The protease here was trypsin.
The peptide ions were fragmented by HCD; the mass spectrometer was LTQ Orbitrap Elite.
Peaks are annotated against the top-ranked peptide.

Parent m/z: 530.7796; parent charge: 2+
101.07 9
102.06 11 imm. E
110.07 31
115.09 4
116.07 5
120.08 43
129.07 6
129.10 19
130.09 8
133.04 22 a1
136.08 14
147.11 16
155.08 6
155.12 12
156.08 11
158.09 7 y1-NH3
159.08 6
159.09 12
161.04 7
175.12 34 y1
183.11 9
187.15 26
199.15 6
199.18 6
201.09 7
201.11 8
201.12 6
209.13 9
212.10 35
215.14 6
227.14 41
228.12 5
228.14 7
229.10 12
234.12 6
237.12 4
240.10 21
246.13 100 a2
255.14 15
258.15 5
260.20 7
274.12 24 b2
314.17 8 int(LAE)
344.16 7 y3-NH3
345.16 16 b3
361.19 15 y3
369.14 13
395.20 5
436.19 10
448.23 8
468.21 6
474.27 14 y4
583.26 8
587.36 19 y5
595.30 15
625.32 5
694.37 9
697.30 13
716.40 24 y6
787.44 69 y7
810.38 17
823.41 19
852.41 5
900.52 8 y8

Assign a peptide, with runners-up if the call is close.
#1 C(cam)LAELIGER: 99%